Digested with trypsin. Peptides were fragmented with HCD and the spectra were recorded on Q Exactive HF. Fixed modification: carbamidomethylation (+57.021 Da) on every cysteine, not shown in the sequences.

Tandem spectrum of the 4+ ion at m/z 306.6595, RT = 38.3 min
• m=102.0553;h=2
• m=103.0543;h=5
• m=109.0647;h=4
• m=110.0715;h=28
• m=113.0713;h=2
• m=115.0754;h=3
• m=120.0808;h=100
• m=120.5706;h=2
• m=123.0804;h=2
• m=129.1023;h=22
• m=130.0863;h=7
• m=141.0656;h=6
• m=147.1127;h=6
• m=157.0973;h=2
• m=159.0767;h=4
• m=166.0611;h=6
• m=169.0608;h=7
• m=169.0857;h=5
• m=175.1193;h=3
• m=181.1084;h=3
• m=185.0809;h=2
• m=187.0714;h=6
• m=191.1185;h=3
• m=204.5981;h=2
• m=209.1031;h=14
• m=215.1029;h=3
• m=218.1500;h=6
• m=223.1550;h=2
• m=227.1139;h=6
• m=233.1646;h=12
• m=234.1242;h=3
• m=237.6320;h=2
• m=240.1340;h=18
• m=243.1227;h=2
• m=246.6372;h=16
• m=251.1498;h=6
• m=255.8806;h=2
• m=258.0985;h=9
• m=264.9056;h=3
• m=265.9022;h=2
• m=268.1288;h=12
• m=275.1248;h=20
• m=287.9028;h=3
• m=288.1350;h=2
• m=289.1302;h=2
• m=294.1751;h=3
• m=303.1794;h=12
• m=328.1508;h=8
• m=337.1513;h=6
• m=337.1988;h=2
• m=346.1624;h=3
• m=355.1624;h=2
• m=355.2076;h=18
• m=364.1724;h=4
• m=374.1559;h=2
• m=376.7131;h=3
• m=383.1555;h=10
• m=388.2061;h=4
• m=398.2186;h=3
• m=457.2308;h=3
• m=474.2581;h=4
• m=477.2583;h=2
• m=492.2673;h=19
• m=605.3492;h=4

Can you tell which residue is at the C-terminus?
The residue is lysine (K).

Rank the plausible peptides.
EGVDAFIHHAK
P(correct): 0.99

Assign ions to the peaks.
- 120.08: imm(F)
- 110.07: imm(H)
- 129.10: y1-H2O+
- 275.12: internal HH
- 492.27: y4+
- 355.21: y3+
- 246.64: y4++
- 209.10: internal HA
- 303.18: y5++
- 268.13: b3-H2O+
- 383.16: b4-H2O+
- 169.06: b2-H2O+
- 130.09: y1-NH3+
- 147.11: y1+
- 218.15: y2+
- 187.07: b2+
- 251.15: internal IH
- 159.08: a2+
- 474.26: y4-H2O+
- 605.35: y5+
- 388.21: internal IHH
- 376.71: y6++
- 398.22: internal FIH
- 346.16: internal HHA
- 181.11: internal HA-CO
- 215.10: internal VD
- 337.20: y3-H2O+
- 102.06: a1+
- 157.10: internal GV
- 223.16: internal IH-CO

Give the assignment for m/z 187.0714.
m/z 187.0714: b2+, the first 2 residues (EG), charge 1+.

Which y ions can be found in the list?
y1, y2, y3, y4, y5 and y6.

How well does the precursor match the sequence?
We calculate m/z 306.6596, so the error is -0.5 ppm.